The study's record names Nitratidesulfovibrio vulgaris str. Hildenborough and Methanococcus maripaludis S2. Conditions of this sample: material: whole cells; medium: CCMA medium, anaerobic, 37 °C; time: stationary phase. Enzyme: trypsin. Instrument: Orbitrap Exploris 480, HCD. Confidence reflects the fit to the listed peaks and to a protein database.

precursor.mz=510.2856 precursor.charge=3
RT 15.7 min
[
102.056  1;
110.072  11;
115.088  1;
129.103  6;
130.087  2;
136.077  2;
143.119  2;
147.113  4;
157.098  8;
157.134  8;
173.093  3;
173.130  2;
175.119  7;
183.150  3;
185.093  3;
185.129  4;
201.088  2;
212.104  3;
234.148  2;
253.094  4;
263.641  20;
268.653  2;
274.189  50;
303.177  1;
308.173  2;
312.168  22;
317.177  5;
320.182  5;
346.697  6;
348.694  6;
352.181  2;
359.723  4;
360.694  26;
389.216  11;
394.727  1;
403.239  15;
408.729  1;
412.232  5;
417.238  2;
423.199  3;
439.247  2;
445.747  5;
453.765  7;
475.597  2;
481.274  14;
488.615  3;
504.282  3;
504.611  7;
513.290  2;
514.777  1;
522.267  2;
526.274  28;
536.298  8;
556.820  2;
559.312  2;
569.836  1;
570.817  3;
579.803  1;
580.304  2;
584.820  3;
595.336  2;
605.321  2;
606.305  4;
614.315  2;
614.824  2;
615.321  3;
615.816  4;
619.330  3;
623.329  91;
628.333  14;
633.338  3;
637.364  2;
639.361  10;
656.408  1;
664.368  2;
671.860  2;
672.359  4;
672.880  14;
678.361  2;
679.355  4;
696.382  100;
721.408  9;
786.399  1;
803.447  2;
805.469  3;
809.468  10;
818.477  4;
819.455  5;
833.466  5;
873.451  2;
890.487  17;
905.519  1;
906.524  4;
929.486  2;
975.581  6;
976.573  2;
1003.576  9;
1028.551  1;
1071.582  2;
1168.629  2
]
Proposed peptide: SPARPNPLGLHDVR
Est. probability: 0.99
Elemental formula: C66H109N23O19
Calculated mass: 1527.8270 Da
Mass error: +5.2 ppm
Bonds covered: 12 of 13
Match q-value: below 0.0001
Taxon: Nitratidesulfovibrio vulgaris
Measured neutral mass: 1527.835 Da
Peaks accounted for: 175.119 = y1 +R, 274.189 = y2 +V, 389.216 = y3 +D, 526.274 = y4 +H, 263.641 = y4^2, 639.361 = y5 +L, 320.182 = y5^2, 696.382 = y6 +G, 348.694 = y6^2, 809.468 = y7 +L, 906.524 = y8 +P, 453.765 = y8^2, 559.312 = y10^2 +PN, 637.364 = y11^2 +R, 672.880 = y12^2 +A, 721.408 = y13^2 +P, 481.274 = y13^3, 185.093 = b2 +SP, 412.232 = b4 +AR, 623.329 = b6 +PN, 312.168 = b6^2, 360.694 = b7^2 +P, 833.466 = b8 +L, 417.238 = b8^2, 890.487 = b9 +G, 445.747 = b9^2, 1003.576 = b10 +L, 570.817 = b11^2 +H, 628.333 = b12^2 +D, 679.355 = y6-NH3, 664.368 = y12-NH3^2, 605.321 = b6-H2O, 606.305 = b6-NH3, 352.181 = b7-NH3^2, 619.330 = b12-H2O^2, 157.098 = a2, 595.336 = a6, 805.469 = a8, 975.581 = a10, 504.282 = precursor-H2O^3, 504.611 = precursor-NH3^3, 212.104 = internal PN, 253.094 = internal HD, 308.173 = internal GLH, 423.199 = internal GLHD, 536.298 = internal PARPN, 633.338 = internal PLGLHD, 110.072 = immonium H